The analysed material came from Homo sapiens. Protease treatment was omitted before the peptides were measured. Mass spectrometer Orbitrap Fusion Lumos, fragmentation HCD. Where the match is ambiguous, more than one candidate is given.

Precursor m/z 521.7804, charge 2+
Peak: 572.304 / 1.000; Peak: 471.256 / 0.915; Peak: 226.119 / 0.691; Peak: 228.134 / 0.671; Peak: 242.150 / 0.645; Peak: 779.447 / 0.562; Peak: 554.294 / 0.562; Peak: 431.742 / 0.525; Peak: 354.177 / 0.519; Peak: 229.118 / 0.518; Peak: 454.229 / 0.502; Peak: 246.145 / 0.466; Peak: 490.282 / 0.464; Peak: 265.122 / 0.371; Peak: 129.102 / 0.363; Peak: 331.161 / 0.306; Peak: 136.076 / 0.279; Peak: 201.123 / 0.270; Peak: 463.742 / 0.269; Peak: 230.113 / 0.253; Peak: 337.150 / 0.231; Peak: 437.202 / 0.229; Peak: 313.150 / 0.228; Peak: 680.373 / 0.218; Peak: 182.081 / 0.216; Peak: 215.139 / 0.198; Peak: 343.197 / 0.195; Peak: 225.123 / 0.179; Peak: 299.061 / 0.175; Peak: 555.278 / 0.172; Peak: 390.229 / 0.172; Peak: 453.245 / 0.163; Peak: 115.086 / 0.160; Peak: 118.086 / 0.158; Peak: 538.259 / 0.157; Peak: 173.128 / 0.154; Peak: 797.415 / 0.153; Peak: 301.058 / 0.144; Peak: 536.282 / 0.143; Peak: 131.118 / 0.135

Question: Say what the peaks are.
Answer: y1+ +V at 118.086; y2+ +Q at 246.145; b2+ +IQ at 242.150; b3+ +T at 343.197; b4+ +Q at 471.256; b5+ +T at 572.304; b7+ +PQ at 797.415; y2-H2O+ at 228.134; y2-NH3+ at 229.118; b2-NH3+ at 225.123; b4-H2O+ at 453.245; b4-NH3+ at 454.229; b5-H2O+ at 554.294; b5-NH3+ at 555.278; int. PQ at 226.119; int. QT at 230.113; int. TQT-H2O at 313.150; int. TQT at 331.161; int. PQQ at 354.177

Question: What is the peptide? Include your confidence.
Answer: IQTQTPQQV - confident

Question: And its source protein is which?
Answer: Phosphorylase b kinase regulatory subunit beta (PHKB, Q93100), residues 515 to 523.

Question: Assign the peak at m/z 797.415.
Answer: The ion b7+ gives the peak at m/z 797.415; it corresponds to the first 7 residues (IQTQTPQ), charge 1+.